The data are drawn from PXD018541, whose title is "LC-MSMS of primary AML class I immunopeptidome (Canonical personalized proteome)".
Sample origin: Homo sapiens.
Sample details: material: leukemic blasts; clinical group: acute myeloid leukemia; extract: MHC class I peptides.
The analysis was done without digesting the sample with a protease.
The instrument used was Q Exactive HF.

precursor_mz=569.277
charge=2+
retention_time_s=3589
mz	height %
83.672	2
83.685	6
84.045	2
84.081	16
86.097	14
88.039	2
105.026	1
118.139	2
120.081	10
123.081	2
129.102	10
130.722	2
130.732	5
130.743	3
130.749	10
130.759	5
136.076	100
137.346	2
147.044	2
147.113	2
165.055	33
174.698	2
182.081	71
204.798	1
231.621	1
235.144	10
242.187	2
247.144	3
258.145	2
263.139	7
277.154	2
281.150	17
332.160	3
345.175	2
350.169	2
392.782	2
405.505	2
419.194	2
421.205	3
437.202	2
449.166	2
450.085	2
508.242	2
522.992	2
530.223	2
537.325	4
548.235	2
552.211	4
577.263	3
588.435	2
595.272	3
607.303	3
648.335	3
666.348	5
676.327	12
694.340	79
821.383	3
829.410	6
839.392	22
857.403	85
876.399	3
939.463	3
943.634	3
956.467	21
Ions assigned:
  136.076 immonium Y
  857.403 b7
  694.340 b6
  182.081 y1
  839.392 b7-18
  956.467 b8
  281.150 y2
  84.081 immonium K-17
  676.327 b6-18
  263.139 y2-18
  829.410 a7
  666.348 a6
  577.263 b5-18
  595.272 b5
  332.160 internal YSV-18
  437.202 internal SYSV
  508.242 b4
  350.169 internal YSV
  258.145 b2
  84.045 immonium E-18
  345.175 b3
Top hit: KESYSVYVY, probability 99%
PTMs: none
Intensity explained: 72%
Backbone bonds with an ion: 7 of 8
Residues whose order the peaks leave open: K1-E2